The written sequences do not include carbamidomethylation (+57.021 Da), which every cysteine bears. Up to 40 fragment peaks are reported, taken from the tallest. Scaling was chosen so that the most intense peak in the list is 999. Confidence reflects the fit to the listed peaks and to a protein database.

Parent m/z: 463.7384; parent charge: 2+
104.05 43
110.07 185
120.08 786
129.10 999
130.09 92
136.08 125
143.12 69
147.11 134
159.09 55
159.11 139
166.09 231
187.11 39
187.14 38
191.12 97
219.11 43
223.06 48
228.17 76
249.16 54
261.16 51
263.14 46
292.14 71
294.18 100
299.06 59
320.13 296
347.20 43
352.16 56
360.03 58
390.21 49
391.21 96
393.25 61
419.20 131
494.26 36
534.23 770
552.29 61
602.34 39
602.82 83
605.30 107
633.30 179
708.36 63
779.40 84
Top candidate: ISM[Oxidation]ADVKF
Reliability: 45%
Other possibilities: FADVFAEK (20%); anything else (35%)
Peak annotations under the best match:
imm. M	104.05
imm. F	120.08
y1	166.09
y2	294.18
y3	393.25
b4	419.20
b5	534.23
a6	605.30
b6	633.30
y6-H2O	708.36

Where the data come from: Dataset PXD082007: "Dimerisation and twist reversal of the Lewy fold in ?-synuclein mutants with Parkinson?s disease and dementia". Taxon: Homo sapiens. The sample: material: brain; extract: sarkosyl-insoluble fraction; method: label-free LC-MS/MS, Q Exactive Plus. Protein digestion was performed with trypsin. The spectra were recorded with HCD fragmentation.